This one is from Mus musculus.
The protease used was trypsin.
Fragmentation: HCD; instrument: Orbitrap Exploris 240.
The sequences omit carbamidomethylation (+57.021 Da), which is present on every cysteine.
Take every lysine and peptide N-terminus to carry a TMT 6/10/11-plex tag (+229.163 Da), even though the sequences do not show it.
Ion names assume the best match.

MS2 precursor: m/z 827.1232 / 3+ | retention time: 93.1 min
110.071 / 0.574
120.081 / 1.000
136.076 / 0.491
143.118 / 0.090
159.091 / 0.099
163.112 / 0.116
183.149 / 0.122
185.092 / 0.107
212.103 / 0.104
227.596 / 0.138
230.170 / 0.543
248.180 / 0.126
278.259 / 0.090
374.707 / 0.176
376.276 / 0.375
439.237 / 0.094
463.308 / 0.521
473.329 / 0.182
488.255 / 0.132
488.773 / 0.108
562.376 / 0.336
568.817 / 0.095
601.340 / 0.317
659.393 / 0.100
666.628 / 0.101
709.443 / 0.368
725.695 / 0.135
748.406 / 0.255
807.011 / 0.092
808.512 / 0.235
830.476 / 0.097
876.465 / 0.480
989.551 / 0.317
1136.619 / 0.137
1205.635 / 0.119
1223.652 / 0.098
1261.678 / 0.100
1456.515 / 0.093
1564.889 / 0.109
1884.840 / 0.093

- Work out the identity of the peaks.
  y1+ +K at 376.276; y2+ +S at 463.308; y3+ +V at 562.376; y4+ +F at 709.443; y5+ +V at 808.512; b2+ +EE at 488.255; b3+ +L at 601.340; b4+ +F at 748.406; b5+ +Q at 876.465; b6+ +L at 989.551; b7+ +F at 1136.619; b8+ +S at 1223.652; b8-H2O+ at 1205.635; imm(F) at 120.081; imm(Y) at 136.076; tag ion at 230.170

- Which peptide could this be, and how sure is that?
  EELFQLFSYGEVVFVSK
Confidence: 0.99
Could also be: none found

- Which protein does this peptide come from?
  Ketohexokinase (Khk, P97328), residues 177 to 193.

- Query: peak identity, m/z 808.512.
  mz=808.512; ion=y5+; description=the last 5 residues (VFVSK), charge 1+

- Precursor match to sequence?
  Theoretical m/z 827.1223; mass error +1.0 ppm.